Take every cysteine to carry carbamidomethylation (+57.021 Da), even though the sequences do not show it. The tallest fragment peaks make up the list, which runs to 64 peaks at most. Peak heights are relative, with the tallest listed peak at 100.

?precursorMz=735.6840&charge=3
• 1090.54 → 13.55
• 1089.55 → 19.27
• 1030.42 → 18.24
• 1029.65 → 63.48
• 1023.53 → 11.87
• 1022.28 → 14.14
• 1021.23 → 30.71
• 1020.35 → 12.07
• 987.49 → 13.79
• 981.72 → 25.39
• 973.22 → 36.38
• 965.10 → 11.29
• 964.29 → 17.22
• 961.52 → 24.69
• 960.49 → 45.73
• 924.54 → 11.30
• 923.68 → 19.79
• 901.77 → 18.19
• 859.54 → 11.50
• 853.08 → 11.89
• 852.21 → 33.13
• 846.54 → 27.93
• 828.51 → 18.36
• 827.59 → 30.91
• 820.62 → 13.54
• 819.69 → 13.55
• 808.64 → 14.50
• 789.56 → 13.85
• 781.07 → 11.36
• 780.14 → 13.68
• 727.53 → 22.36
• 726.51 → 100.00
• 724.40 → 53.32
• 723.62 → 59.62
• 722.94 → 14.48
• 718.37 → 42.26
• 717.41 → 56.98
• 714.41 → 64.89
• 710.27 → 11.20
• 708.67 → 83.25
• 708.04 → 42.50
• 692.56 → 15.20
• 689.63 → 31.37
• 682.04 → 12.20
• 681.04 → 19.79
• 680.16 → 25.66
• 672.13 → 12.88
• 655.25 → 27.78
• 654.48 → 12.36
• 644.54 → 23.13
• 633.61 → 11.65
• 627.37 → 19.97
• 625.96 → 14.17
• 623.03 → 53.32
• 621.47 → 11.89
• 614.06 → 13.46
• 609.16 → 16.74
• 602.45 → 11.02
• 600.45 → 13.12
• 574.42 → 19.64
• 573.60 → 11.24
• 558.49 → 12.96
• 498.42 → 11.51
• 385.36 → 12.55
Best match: LRDIEVTCQEN(deam)EDNEVIK (0.50) / LRDIEVTCQ(deam)ENEDNEVIK (0.35) / LRDIEVTCQENEDNEVIK with an M+1 precursor (0.10)
Neutral mass: 2204.030 Da
Ions assigned (first sequence):
ion	m/z
b6	726.51
y6	717.41
b10^2+	623.03
y11^2+	689.63
b7	827.59
b17-H2O^2+	1021.23
y7	846.54
y8	961.52
b6 isotope	727.53
b5	627.37
b8	987.49
b10-H2O^2+	614.06
b9^2+	558.49
b3	385.36
b4	498.42
b14^2+	859.54
y5	602.45

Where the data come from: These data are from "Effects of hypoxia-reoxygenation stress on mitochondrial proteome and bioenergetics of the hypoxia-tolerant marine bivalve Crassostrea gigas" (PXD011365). Species: Magallana gigas. Sample conditions: material: gill mitochondria; extract: phosphoprotein-enriched mitochondrial proteins. Protease used: trypsin. Low-resolution MS/MS; allow 0.5 m/z on fragment masses.